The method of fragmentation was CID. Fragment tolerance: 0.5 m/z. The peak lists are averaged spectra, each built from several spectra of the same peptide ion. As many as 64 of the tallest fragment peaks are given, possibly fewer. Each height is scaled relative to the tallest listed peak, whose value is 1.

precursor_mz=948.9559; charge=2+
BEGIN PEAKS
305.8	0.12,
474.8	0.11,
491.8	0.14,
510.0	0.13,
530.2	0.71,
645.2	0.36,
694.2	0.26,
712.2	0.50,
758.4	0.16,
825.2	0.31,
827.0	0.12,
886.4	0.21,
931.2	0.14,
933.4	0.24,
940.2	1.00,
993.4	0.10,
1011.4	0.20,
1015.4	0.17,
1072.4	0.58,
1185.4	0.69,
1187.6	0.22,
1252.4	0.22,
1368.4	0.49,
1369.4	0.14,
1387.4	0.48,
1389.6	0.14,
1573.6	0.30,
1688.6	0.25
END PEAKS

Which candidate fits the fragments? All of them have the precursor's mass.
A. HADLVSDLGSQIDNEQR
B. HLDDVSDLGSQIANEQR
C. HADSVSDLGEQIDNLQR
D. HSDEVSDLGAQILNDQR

C: HADSVSDLGEQIDNLQR.

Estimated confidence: near certain, 99%
Marked peaks:
530.2 y4
645.2 y5 +D
758.4 y6 +I
886.4 y7 +Q
1015.4 y8 +E
1072.4 y9 +G
1185.4 y10 +L
1387.4 y12 +SD
1573.6 y14 +SV
1688.6 y15 +D
510.0 b5
712.2 b7 +SD
825.2 b8 +L
1011.4 b10 +GE
1252.4 b12 +QI
305.8 b3-18
993.4 b10-18
694.2 b7-18 or y12^2
940.2 precursor-18^2